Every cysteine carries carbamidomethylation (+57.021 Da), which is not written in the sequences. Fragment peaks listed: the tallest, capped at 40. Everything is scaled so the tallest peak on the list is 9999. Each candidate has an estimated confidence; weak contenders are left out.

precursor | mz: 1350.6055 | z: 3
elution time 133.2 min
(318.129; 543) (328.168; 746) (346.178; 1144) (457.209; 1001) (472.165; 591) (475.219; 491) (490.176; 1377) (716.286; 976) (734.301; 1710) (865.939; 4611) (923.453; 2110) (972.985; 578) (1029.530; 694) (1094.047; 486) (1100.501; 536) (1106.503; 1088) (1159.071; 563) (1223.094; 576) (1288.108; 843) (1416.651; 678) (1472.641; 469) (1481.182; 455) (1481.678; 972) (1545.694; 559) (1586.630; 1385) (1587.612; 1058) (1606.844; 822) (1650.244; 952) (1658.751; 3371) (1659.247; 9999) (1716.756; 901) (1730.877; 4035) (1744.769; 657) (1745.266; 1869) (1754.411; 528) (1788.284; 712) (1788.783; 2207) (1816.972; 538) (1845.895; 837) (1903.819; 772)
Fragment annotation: 318.129 [int(TES)], 328.168 [b3-H2O], 346.178 [b3], 457.209 [b4-H2O], 475.219 [b4], 716.286 [b7-H2O], 734.301 [b7], 865.939 [y14++], 923.453 [y15++], 972.985 [y16++], 1029.530 [y17++], 1094.047 [y18++], 1223.094 [y20++], 1416.651 [y23++], 1481.182 [y24++], 1481.678 [y24++ 13C], 1545.694 [y25++], 1587.612 [b14-H2O], 1650.244 [y27-NH3++], 1658.751 [y27++], 1659.247 [y27++ 13C], 1730.877 [y14], 1744.769 [y29++], 1745.266 [y29++ 13C], 1788.284 [y30++], 1788.783 [y30++ 13C], 1845.895 [y15]
ID: MLTESGDPEEEEEEEEELVDPLTTVREQCEQLEK (prob. 0.90)
Precursor error: +4.2 ppm | Intensity explained: 81% | Bonds covered: 13 of 33 | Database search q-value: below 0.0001

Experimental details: Organisms in this study: Homo sapiens and Mus musculus. Enzyme: trypsin. The mass spectrometer was Q Exactive.